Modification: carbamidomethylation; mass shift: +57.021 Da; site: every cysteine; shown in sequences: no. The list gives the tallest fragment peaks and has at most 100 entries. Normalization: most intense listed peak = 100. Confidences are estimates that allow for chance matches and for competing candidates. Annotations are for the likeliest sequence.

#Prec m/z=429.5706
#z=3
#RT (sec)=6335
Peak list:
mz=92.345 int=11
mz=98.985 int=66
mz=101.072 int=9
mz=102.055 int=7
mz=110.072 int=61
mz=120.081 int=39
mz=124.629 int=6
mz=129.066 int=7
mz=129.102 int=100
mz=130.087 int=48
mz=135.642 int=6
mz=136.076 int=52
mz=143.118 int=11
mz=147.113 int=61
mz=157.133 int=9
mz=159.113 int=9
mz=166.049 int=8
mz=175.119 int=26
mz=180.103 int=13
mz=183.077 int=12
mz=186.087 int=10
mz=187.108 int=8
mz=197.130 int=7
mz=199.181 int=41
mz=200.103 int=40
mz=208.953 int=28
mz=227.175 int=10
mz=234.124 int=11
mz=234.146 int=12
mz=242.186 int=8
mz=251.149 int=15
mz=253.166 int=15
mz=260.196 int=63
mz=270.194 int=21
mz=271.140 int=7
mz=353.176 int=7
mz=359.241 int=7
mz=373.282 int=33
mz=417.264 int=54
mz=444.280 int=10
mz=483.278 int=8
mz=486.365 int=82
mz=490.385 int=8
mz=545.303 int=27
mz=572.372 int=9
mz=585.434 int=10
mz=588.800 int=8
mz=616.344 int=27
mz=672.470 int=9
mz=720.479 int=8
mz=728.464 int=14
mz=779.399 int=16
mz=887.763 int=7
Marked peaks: 147.113 -> y1+, 260.196 -> y2+, 373.282 -> y3+, 486.365 -> y4+, 585.434 -> y5+, 672.470 -> y6+, 200.103 -> b2+, 271.140 -> b3+, 129.102 -> y1-H2O+, 130.087 -> y1-NH3+, 242.186 -> y2-H2O+, 183.077 -> b2-NH3+, 101.072 -> immonium Q
First choice: AQANDDSVLILK
Certainty: 99%
Mods: none; Error: +1.7 ppm; Bond coverage: 8 of 11; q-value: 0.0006
Probable second peptide in the scan: LM[Oxidation]LHYAGELAR, charge 3, m/z 430.56; its peaks: 175.119 -> y1+, 359.241 -> y3+, 545.303 -> y5+, 616.344 -> y6+, 779.399 -> y7+

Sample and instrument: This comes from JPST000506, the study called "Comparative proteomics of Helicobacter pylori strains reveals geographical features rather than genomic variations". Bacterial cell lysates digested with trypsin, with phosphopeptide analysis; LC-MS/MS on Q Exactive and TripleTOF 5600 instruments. Recorded for this sample: organism: Helicobacter pylori. The digest was prepared with trypsin.